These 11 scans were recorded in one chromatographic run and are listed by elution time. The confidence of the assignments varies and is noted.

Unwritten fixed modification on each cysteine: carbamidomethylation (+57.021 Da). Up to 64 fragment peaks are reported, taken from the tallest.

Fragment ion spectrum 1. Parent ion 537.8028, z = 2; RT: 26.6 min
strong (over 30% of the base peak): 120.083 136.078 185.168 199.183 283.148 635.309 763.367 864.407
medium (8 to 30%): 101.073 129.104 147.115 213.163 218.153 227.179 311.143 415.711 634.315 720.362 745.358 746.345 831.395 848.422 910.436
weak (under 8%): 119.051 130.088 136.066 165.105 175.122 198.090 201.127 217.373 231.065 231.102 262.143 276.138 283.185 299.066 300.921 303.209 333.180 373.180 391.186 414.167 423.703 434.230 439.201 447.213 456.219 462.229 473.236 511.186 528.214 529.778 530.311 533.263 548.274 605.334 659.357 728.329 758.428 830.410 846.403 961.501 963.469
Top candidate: IIQN[+0.9840]NTSGVK, high, 95%; alternatively IIQNN[+0.9840]TSGVK, very low, 5%
Intensity explained: 20% | Order taken from the database: N5-S7, G8-V9
Explained peaks under the best match:
m/z 101.073: Q immonium
m/z 129.104: y1-18
m/z 130.088: y1-17
m/z 147.115: y1
m/z 199.183: a2
m/z 227.179: b2
m/z 303.209: y3
m/z 415.711: y8-18(2+)
m/z 605.334: y6
m/z 720.362: y7
m/z 830.410: y8-18
m/z 831.395: y8-17
m/z 848.422: y8
m/z 961.501: y9

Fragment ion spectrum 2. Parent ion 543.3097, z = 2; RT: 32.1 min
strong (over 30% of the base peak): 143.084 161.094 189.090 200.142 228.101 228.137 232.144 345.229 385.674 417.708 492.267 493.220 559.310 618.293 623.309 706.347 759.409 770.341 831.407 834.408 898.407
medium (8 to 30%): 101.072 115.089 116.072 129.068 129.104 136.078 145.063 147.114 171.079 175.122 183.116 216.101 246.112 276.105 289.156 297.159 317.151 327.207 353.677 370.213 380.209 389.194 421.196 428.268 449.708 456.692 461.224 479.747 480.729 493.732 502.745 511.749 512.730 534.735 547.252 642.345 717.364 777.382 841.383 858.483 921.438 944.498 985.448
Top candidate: NIVPNTTGAAK, low, 40%; alternatively another sequence or form, low, 60%
Explained peaks:
m/z 129.104: y1-18
m/z 147.114: y1
m/z 200.142: a2
m/z 228.137: b2
m/z 327.207: b3
m/z 380.209: y8(2+)
m/z 759.409: y8
m/z 858.483: y9

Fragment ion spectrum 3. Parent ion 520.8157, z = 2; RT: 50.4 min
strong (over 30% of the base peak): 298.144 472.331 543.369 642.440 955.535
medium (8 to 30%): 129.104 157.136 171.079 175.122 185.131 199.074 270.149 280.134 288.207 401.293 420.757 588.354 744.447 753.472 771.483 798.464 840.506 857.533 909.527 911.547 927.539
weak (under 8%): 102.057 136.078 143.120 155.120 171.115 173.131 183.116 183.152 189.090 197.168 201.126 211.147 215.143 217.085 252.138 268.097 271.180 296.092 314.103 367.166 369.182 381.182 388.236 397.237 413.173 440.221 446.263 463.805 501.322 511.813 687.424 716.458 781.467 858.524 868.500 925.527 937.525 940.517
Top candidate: LSS[-18.0106]EVAAILR, high, 90%
Intensity explained: 66% | Order taken from the database: none
Explained peaks:
m/z 102.057: E immonium
m/z 143.120: internal-VA-28
m/z 157.136: internal-AI-28
m/z 171.079: internal-S[-18.0106]E-28
m/z 171.115: internal-VA
m/z 173.131: a2
m/z 175.122: y1
m/z 183.116: b2-18
m/z 185.131: internal-AI
m/z 199.074: internal-S[-18.0106]E
m/z 201.126: b2
m/z 252.138: b3-18
m/z 270.149: b3
m/z 271.180: y2-17
m/z 280.134: internal-S[-18.0106]EV-18
m/z 288.207: y2
m/z 298.144: internal-S[-18.0106]EV
m/z 369.182: internal-S[-18.0106]EVA
m/z 381.182: b4-18
m/z 401.293: y3
m/z 420.757: y8(2+)
m/z 472.331: y4
m/z 511.813: p-18(2+)
m/z 543.369: y5
m/z 642.440: y6
m/z 753.472: y7-18
m/z 771.483: y7
m/z 840.506: y8
m/z 909.527: y9-18
m/z 927.539: y9

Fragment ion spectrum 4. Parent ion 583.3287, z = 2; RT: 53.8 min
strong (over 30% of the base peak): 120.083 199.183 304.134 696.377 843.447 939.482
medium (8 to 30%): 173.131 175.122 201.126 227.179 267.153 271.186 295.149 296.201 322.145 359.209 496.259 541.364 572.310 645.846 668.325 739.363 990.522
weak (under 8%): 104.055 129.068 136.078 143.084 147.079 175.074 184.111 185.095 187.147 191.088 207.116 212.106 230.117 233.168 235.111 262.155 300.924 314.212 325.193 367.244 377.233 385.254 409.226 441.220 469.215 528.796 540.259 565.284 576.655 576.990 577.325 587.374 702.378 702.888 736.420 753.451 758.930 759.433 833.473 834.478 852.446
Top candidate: LLSLAGAYW[+15.9949]R, moderate, 75%; alternatively another sequence or form, very low, 25%
Explained peaks:
m/z 136.078: Y immonium
m/z 175.122: y1
m/z 199.183: a2
m/z 227.179: b2
m/z 296.201: b3-18
m/z 314.212: b3
m/z 540.259: y3
m/z 668.325: y5
m/z 739.363: y6
m/z 852.446: y7
m/z 939.482: y8

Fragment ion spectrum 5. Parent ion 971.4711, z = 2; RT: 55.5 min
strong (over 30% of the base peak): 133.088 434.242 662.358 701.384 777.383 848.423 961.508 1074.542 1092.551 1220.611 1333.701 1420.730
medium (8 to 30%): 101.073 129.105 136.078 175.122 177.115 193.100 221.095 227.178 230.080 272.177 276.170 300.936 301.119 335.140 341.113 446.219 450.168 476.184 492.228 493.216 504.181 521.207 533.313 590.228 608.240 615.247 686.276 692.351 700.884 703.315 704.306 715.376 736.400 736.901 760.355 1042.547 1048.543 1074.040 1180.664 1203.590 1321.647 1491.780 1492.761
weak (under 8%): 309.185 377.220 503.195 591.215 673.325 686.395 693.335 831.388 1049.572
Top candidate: GYNDASLQMIADEVGTTR via the M+1 peak, very high, 99%
Intensity explained: 70% | Order taken from the database: G1-Y2
Explained peaks:
m/z 101.073: Q immonium
m/z 136.078: Y immonium
m/z 175.122: y1
m/z 193.100: a2
m/z 221.095: b2
m/z 230.080: internal-ND
m/z 276.170: y2
m/z 301.119: internal-NDA
m/z 335.140: b3
m/z 377.220: y3
m/z 434.242: y4
m/z 450.168: b4
m/z 503.195: b5-18
m/z 504.181: b5-17
m/z 521.207: b5
m/z 533.313: y5
m/z 590.228: b6-18
m/z 591.215: b6-17
m/z 608.240: b6
m/z 662.358: y6
m/z 703.315: b7-18
m/z 704.306: b7-17
m/z 760.355: y7-17
m/z 777.383: y7
m/z 848.423: y8
m/z 961.508: y9
m/z 1074.542: y10-18
m/z 1092.551: y10
m/z 1203.590: y11-17
m/z 1220.611: y11
m/z 1333.701: y12
m/z 1420.730: y13
m/z 1491.780: y14

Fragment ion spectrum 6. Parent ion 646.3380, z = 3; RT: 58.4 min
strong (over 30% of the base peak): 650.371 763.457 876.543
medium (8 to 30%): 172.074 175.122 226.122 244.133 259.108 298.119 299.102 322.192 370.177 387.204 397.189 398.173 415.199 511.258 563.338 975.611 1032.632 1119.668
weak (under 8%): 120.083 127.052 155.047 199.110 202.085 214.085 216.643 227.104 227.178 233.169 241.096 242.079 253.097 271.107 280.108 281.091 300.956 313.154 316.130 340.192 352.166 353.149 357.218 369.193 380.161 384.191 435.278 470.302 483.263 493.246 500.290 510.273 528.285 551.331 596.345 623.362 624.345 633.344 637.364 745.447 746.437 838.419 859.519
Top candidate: unidentified

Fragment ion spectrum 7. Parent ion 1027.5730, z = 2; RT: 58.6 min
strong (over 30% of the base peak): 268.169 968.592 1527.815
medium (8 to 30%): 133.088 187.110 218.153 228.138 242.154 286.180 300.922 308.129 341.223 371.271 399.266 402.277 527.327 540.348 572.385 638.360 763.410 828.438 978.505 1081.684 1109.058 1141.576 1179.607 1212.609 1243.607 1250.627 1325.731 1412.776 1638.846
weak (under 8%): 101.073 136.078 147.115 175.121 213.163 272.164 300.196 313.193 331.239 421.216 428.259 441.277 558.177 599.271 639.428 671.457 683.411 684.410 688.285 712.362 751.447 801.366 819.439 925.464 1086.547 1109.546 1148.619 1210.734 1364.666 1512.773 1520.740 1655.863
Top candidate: VSVLQN[+0.9840]SDEIPAEVGLAIAK, very high, 98%
Intensity explained: 60% | Order taken from the database: V1-S2, S7-E9, P11-E13, G15-L16
Explained peaks:
m/z 101.073: Q immonium
m/z 147.115: y1
m/z 187.110: b2
m/z 213.163: internal-VL
m/z 218.153: y2
m/z 242.154: internal-LQ
m/z 268.169: b3-18
m/z 286.180: b3
m/z 300.196: internal-SVL
m/z 331.239: y3
m/z 341.223: internal-VLQ
m/z 371.271: a4
m/z 399.266: b4
m/z 402.277: y4
m/z 428.259: internal-SVLQ
m/z 527.327: b5
m/z 572.385: y6
m/z 671.457: y7
m/z 712.362: b7-17
m/z 819.439: y16-18(2+)
m/z 828.438: y16(2+)
m/z 968.592: y10
m/z 1081.684: y11
m/z 1086.547: b10
m/z 1412.776: y14
m/z 1527.815: y15
m/z 1638.846: y16-17
m/z 1655.863: y16

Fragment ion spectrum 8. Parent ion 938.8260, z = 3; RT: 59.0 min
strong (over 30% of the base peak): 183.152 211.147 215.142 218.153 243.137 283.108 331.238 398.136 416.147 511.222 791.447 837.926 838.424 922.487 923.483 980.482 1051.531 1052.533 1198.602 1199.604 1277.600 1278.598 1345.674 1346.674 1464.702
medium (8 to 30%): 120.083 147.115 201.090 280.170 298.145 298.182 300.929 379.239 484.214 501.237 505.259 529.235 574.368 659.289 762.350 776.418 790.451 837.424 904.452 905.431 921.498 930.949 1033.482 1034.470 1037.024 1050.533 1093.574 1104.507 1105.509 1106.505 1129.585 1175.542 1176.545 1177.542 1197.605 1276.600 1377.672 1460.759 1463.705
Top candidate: IELNSALIVELEGNNYHQGTIGWSR via the M+1 peak, moderate, 80%; alternatively IELN[+0.9840]SALIVELEGNNYHQGTIGWSR, very low, 10%
Explained peaks under the best match:
m/z 215.142: a2
m/z 243.137: b2
m/z 505.259: y4
m/z 776.418: y7
m/z 930.949: y16(2+)
m/z 980.482: y17(2+)
m/z 1037.024: y18(2+)
m/z 1093.574: y19(2+)

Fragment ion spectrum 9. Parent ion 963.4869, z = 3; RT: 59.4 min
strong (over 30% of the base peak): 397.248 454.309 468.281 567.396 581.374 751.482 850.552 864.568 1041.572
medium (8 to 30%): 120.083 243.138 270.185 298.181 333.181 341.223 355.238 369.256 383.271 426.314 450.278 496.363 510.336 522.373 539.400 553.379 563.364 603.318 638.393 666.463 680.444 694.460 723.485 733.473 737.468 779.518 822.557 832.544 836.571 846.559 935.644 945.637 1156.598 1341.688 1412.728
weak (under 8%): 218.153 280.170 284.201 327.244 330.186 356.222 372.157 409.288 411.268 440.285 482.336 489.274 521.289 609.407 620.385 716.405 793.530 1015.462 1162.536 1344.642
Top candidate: IELANENACFISIAGQDPDLLNGVDAK via the M+1 peak, high, 90%
Intensity explained: 14% | Order taken from the database: I1-E2, A4-C9, I11-I13, G15-Q16, P18-L20, G23-V24, A26-K27
Explained peaks:
m/z 120.083: F immonium
m/z 218.153: y2
m/z 243.138: b2
m/z 333.181: y3
m/z 356.222: b3
m/z 489.274: y5
m/z 521.289: y10(2+)
m/z 603.318: y6
m/z 716.405: y7
m/z 1015.462: b9
m/z 1041.572: y10
m/z 1156.598: y11
m/z 1162.536: b10
m/z 1341.688: y13
m/z 1344.642: b12-18
m/z 1412.728: y14

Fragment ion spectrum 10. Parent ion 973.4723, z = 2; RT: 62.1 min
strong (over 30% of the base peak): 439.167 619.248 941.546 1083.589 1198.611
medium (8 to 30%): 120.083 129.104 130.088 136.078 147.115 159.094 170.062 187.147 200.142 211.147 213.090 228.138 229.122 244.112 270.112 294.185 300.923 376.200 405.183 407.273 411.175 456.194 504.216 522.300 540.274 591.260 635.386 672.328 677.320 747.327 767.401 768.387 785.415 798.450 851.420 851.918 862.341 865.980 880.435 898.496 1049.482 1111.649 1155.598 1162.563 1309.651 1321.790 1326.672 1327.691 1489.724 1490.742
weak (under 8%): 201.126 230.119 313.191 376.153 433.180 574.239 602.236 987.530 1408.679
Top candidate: WGPDYQDPSTYIDLFK via the M+1 peak, very high, 99%
Intensity explained: 60% | Order taken from the database: W1-G2, P3-D4, P8-T10
Explained peaks:
m/z 120.083: F immonium
m/z 129.104: y1-18
m/z 130.088: y1-17
m/z 136.078: Y immonium
m/z 147.115: y1
m/z 159.094: W immonium
m/z 201.126: internal-ID-28
m/z 213.090: internal-PD
m/z 229.122: internal-ID
m/z 244.112: b2
m/z 270.112: internal-GPD
m/z 294.185: y2
m/z 376.153: internal-PDY
m/z 407.273: y3
m/z 433.180: internal-GPDY
m/z 456.194: b4
m/z 504.216: internal-PDYQ
m/z 522.300: y4
m/z 619.248: b5
m/z 635.386: y5
m/z 677.320: internal-PSTYID
m/z 747.327: b6
m/z 798.450: y6
m/z 851.420: y14(2+)
m/z 851.918: y14(2+) iso1
m/z 862.341: b7
m/z 1083.589: y9
m/z 1198.611: y10
m/z 1309.651: y11-17
m/z 1326.672: y11
m/z 1489.724: y12

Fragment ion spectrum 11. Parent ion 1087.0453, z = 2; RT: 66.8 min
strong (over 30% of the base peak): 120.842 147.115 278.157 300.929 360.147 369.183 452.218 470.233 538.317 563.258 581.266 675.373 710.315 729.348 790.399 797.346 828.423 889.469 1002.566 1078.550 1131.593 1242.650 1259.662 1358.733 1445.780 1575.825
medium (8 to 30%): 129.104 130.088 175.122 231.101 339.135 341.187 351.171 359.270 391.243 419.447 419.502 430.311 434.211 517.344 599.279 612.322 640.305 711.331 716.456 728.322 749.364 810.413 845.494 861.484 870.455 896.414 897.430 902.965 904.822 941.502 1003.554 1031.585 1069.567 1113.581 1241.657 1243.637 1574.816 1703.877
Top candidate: N[-17.0265]GTLTEESVQEIVDHFIMK, moderate, 70%; alternatively another sequence or form, very low, 30%
Explained peaks:
m/z 129.104: y1-18
m/z 130.088: y1-17
m/z 147.115: y1
m/z 231.101: internal-TE
m/z 278.157: y2
m/z 341.187: a4
m/z 351.171: b4-18
m/z 360.147: internal-TEE
m/z 369.183: b4
m/z 391.243: y3
m/z 452.218: b5-18
m/z 470.233: b5
m/z 538.317: y4
m/z 581.266: b6-18
m/z 599.279: b6
m/z 675.373: y5
m/z 710.315: b7-18
m/z 728.322: b7
m/z 790.399: y6
m/z 797.346: b8-18
m/z 889.469: y7
m/z 896.414: b9-18
m/z 902.965: y15(2+)
m/z 1002.566: y8
m/z 1113.581: y9-18
m/z 1131.593: y9
m/z 1241.657: y10-18
m/z 1242.650: y10-17
m/z 1259.662: y10
m/z 1358.733: y11
m/z 1445.780: y12
m/z 1574.816: y13
m/z 1575.825: y13 iso1
m/z 1703.877: y14

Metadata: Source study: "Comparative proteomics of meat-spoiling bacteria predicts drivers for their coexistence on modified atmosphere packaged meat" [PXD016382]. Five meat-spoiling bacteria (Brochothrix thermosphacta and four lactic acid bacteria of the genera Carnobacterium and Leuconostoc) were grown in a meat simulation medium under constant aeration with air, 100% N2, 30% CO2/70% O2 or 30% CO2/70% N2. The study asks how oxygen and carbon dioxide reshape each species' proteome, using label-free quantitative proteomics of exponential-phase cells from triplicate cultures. Sample conditions: material: bacterial cells; medium: meat simulation medium; time: exponential growth phase. Protease used: trypsin. The measurements used Q Exactive HF-X as the mass spectrometer and HCD for fragmentation.